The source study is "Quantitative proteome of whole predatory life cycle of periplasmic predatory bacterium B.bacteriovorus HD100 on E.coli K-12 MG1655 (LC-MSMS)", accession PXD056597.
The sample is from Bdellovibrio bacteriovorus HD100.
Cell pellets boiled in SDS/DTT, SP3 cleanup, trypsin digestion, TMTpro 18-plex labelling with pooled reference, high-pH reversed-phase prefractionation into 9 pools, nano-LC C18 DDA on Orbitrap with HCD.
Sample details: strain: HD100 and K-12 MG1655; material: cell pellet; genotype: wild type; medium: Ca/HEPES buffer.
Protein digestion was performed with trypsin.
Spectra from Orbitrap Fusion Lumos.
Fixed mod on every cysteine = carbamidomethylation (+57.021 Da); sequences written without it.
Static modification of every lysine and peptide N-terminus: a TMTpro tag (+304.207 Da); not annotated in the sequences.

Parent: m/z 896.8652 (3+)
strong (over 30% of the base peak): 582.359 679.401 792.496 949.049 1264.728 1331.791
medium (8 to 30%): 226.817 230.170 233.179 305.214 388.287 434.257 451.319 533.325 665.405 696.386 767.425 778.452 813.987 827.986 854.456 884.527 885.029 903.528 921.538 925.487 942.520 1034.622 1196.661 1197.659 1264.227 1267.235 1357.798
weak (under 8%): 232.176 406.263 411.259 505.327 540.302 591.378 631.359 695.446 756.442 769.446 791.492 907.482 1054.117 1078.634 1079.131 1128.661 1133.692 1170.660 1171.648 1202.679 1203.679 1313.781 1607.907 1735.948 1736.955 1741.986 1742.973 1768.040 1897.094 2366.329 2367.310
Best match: EVYASAKPTVLEPIMK
Est. probability: 98%
PTMs: only the fixed ones | Chemical formula: C105[13C]21H209N21[15N]6O33S | Calculated mass: 2687.5753 Da | Error: -0.6 ppm | Share of listed intensity explained: 72% | Bonds covered: 14 of 15 | Order not fixed by the main ion series: P8-T9
What each peak is:
451.319	y1
582.359	y2
695.446	y3
792.496	y4
921.538	y5
1034.622	y6
1133.692	y7
1331.791	y9
1078.634	y14^2
434.257	b1
533.325	b2
696.386	b3
767.425	b4
854.456	b5
925.487	b6
1357.798	b7
679.401	b7^2
778.452	b9^2
827.986	b10^2
1768.040	b11
884.527	b11^2
1897.094	b12
949.049	b12^2
1054.117	b14^2
903.528	y5-H2O
1313.781	y9-H2O
907.482	b6-H2O
769.446	b9-H2O^2
406.263	a1
505.327	a2
411.259	int(PTVL)
540.302	int(PTVLE)
591.378	int(SAK)
305.214	cleaved tag
885.029	b11^2 13C
1079.131	y14^2 13C